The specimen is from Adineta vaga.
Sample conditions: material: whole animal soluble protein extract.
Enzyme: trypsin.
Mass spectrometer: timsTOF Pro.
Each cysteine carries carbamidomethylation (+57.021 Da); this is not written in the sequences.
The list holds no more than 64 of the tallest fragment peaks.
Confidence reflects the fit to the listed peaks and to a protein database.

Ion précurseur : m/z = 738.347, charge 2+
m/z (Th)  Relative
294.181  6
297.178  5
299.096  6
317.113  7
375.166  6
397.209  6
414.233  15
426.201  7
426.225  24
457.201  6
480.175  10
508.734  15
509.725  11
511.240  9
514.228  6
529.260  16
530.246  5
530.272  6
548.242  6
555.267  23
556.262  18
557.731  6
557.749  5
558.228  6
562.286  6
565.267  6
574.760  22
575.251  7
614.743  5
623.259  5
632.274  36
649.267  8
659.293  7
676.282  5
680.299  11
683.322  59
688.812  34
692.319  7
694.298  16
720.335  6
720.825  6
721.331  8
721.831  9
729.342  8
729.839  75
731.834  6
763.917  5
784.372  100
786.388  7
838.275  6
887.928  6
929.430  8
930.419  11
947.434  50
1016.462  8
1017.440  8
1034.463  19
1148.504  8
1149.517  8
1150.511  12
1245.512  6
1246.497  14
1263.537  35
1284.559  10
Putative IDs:
1) VLDNSYTQENHR - high, 99%
Chemical formula: C61H94N20O23 | Monoisotopic mass: 1474.6801 Da | Explained intensity: 71% | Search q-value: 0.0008
Interpreted peaks: 317.113 -> DNS internal, 426.225 -> y_3, 480.175 -> DNSY internal, 508.734 -> y_8-H2O++, 529.260 -> b_5, 555.267 -> y_4, 574.760 -> y_9++, 623.259 -> y_10-H2O++, 632.274 -> y_10++, 680.299 -> y_11-NH3++, 683.322 -> y_5, 688.812 -> y_11++, 692.319 -> b_6, 729.342 -> p-H2O++, 729.839 -> p-NH3++, 784.372 -> y_6, 929.430 -> y_7-H2O, 930.419 -> y_7-NH3, 947.434 -> y_7, 1016.462 -> y_8-H2O, 1017.440 -> y_8-NH3, 1034.463 -> y_8, 1148.504 -> y_9, 1149.517 -> y_9 isotope, 1245.512 -> y_10-H2O, 1246.497 -> y_10-NH3, 1263.537 -> y_10, 1284.559 -> b_11-NH3